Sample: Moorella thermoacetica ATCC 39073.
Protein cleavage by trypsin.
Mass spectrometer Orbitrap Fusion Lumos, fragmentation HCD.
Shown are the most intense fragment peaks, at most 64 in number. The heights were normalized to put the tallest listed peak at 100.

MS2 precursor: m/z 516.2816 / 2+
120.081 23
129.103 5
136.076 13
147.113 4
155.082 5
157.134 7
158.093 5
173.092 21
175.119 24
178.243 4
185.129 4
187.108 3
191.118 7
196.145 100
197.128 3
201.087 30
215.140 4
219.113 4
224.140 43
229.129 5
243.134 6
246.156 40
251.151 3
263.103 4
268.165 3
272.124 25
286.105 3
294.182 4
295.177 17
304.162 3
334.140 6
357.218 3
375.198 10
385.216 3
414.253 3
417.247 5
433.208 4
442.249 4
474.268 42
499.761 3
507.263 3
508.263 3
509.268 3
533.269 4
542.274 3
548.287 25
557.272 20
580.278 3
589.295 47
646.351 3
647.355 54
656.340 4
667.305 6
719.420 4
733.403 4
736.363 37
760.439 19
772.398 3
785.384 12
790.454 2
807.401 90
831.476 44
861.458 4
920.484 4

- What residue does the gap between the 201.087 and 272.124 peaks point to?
  They sit 71.037 apart, and that matches alanine (A) (residue mass 71.037).

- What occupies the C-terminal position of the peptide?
  That is arginine (R).

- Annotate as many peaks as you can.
  175.12 (y1); 304.16 (y2); 417.25 (y3); 548.29 (y4); 647.36 (y5); 760.44 (y6); 831.48 (y7); 201.09 (b2); 272.12 (b3); 158.09 (y1-NH3); 173.09 (a2)

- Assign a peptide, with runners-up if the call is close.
    AEAIVMLER: confident

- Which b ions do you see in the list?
  b2 and b3.